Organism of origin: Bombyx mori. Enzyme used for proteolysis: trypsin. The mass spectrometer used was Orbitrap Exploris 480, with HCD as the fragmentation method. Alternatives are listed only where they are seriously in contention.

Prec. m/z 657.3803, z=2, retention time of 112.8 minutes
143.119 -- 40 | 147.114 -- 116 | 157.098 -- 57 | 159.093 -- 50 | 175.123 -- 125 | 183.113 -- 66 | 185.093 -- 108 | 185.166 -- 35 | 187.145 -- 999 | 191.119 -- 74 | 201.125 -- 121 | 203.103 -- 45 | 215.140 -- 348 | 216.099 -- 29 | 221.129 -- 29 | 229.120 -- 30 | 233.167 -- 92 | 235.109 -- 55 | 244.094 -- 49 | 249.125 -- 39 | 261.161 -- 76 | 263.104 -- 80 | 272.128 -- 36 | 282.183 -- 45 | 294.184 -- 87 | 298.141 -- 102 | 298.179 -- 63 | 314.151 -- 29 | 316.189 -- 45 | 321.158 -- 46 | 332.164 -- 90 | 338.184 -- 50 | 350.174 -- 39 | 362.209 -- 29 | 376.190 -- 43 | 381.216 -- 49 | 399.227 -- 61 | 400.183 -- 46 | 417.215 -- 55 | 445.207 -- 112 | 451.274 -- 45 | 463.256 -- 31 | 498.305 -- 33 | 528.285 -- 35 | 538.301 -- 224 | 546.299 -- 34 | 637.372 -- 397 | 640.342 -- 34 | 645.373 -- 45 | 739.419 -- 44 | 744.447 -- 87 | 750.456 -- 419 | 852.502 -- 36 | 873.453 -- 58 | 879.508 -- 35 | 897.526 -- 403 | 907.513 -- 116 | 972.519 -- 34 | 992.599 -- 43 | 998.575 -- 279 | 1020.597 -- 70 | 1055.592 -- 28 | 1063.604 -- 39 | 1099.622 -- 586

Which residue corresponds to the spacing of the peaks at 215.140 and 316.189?
Delta = 101.049; match: threonine (T) (residue mass 101.048).

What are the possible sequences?
TLTTFIVSLYR
Confidence: 99%

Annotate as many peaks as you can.
  187.145 a2
  1099.622 y9
  750.456 y6
  897.526 y7
  637.372 y5
  215.140 b2
  998.575 y8
  538.301 y4
  175.123 y1
  201.125 int. SL
  185.093 int. TT-H2O
  233.167 int. FI-CO
  332.164 int. TTF-H2O
  261.161 int. FI
  183.113 int. SL-H2O
  298.179 b3-H2O
  399.227 b4-H2O
  338.184 y2
  321.158 y2-NH3
  451.274 y3
  203.103 int. TT
  316.189 b3
  350.174 int. TTF
  249.125 int. TF
  879.508 y7-H2O
  546.299 b5-H2O
  463.256 int. LTTF
  221.129 int. TF-CO
  362.209 int. TFI